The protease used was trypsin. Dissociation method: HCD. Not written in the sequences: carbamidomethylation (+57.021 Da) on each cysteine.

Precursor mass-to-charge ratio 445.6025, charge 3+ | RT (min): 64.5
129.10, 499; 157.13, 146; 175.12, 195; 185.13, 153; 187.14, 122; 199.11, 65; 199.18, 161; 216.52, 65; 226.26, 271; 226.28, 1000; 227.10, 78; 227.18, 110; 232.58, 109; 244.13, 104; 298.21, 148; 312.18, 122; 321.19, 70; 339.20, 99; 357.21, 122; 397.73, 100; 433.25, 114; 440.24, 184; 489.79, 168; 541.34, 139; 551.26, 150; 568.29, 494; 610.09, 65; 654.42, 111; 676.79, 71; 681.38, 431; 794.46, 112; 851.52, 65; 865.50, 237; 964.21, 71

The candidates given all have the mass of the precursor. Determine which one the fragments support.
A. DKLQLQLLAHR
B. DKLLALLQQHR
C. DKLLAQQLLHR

Final answer: B, DKLLALLQQHR. Counting the matched b and y ions gives 5 for A, 14 for B and 10 for C.

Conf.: 99%
Matched peaks:
175.12  y1
312.18  y2
440.24  y3
568.29  y4
681.38  y5
794.46  y6
397.73  y6^2+
865.50  y7
433.25  y7^2+
489.79  y8^2+
244.13  b2
357.21  b3
541.34  b5
654.42  b6
551.26  y4-17
227.10  b2-17
339.20  b3-18
157.13  internal LA-28
185.13  internal LA
199.18  internal LL-28
227.18  internal LL
298.21  internal LLA